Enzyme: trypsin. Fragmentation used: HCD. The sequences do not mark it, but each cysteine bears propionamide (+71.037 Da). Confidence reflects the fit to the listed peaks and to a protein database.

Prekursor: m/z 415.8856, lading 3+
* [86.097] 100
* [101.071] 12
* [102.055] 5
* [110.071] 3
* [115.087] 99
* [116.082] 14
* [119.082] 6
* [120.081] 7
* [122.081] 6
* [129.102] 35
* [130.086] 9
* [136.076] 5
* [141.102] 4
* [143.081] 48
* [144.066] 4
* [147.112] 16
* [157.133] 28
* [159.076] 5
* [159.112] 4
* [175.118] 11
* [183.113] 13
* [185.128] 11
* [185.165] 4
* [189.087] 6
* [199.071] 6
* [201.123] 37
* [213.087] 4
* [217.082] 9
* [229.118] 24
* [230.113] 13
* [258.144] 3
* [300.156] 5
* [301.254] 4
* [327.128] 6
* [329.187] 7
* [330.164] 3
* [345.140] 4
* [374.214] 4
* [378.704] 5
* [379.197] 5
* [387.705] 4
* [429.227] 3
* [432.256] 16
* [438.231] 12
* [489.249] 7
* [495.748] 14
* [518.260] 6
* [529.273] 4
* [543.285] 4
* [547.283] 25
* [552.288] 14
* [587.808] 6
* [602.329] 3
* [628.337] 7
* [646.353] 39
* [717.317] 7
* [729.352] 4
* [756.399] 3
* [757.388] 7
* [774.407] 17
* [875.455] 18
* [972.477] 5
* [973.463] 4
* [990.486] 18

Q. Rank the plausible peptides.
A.
* AALDTQVDREK (confidence 99%)

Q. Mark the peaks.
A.
immonium L/I	86.097
immonium Q	101.071
immonium E	102.055
a2	115.087
y1-H2O	129.102
y1-NH3	130.086
b2	143.081
y1	147.112
int. AL-CO	157.133
int. AL	185.128
int. DT-CO	189.087
int. DT-H2O	199.071
int. LD-CO	201.123
int. DT	217.082
int. LD	229.118
int. TQ	230.113
y2-H2O	258.144
int. ALD	300.156
int. DTQ-H2O	327.128
int. LDT	330.164
int. DTQ	345.140
y6-H2O++	378.704
y6-NH3++	379.197
y6++	387.705
y7-H2O++	429.227
y3	432.256
y7++	438.231
y8++	495.748
y4-H2O	529.273
y9-H2O++	543.285
y4	547.283
y9++	552.288
y10++	587.808
y5-H2O	628.337
y5	646.353
y6-H2O	756.399
y6-NH3	757.388
y6	774.407
y7	875.455
y8-H2O	972.477
y8-NH3	973.463
y8	990.486

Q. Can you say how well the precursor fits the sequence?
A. The theoretical m/z is 415.8860, which gives an error of -0.9 ppm.

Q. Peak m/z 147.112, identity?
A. What appears at m/z 147.112 is y1, namely the last residue (K), charge 1+.

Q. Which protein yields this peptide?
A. Ribosomal protein (PANT1444_LOCUS6921, A0A7S0EE90, Phaeocystis antarctica), residues 45 to 55 (not unique: other genes encoding it, 1).